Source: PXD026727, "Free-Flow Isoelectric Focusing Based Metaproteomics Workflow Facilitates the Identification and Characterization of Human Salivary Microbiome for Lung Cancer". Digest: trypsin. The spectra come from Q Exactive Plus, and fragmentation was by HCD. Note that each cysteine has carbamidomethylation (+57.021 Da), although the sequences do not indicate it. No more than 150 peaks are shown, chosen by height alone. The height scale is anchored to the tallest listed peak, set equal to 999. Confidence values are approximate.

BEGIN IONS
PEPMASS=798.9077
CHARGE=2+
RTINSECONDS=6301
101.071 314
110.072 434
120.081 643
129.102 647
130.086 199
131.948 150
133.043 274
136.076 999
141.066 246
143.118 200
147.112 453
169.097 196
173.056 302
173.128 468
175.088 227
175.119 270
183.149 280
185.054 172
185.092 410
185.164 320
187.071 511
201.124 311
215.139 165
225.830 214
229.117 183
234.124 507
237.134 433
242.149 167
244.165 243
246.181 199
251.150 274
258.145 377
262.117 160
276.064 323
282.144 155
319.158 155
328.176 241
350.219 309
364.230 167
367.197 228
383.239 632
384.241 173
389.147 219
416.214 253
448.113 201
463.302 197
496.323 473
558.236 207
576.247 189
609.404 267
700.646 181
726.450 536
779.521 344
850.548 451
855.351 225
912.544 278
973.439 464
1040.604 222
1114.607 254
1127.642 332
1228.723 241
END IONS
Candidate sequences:
- ADGDCDLAAVILHVK 99%
Monoisotopic mass: 1595.7977 Da | Error: +1.9 ppm | Bonds covered: 7 of 14 | Precursor neutral mass: 1595.801 Da | Residues the ladder does not order: A1-D2, G3-L7, A8-V10
Matched peaks: 110.072 [imm H], 129.102 [y(1)-H2O], 130.086 [y(1)-NH3], 133.043 [imm C(cam)], 147.112 [y(1)], 187.071 [b(2)], 242.149 [internal-AAV], 246.181 [y(2)], 350.219 [internal-LHV], 364.230 [internal-ILH], 383.239 [y(3)], 384.241 [y(3)+i], 389.147 [internal-CDL], 448.113 [internal-DGDC], 463.302 [internal-VILH], 496.323 [y(4)], 609.404 [y(5)], 850.548 [y(8)]